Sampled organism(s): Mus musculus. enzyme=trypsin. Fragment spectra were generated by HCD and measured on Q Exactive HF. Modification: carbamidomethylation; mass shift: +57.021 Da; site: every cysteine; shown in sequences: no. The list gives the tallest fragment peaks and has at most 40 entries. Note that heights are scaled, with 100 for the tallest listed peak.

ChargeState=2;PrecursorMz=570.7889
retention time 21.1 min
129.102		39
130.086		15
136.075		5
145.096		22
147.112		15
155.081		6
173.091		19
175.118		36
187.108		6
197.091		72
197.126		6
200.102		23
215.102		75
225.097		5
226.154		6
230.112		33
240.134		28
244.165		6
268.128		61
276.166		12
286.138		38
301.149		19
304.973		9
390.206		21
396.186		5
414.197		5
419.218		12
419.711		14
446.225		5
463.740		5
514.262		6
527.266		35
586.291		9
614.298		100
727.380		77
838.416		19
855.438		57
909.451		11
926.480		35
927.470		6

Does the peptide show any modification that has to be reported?
Yes, the peptide bears acetylation on the N-terminus.

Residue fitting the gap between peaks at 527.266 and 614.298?
The spacing of 87.032 matches serine (S), whose residue mass is 87.032.

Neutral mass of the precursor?
1139.563 Da, the result of (m/z minus 1.00728) times 2.

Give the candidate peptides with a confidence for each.
(ac)-ATAQLSHNTR, very strong

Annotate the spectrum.
int TA-28 145.10
int TA-18 155.08
int TA 173.09
y1 175.12
a2 187.11
b2-18 197.09
int AQ 200.10
b2 215.10
int SH 225.10
b3-18 268.13
y2 276.17
b3 286.14
int TAQ 301.15
y3 390.21
b4-18 396.19
b4 414.20
y7-18^2+ 419.22
y7-17^2+ 419.71
y8^2+ 463.74
y9^2+ 514.26
y4 527.27
y5 614.30
y6 727.38
y7-17 838.42
y7 855.44
y8-17 909.45
y8 926.48

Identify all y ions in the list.
y1, y2, y3, y4, y5, y6, y7, y8 and y9.

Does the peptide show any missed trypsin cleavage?
There are none.

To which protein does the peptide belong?
HORMA domain-containing protein 2 (Hormad2, Q5SQP1), residues 2 to 11.

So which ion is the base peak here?
m/z 614.298 is labelled y5, which refers to the last 5 residues (SHNTR), charge 1+.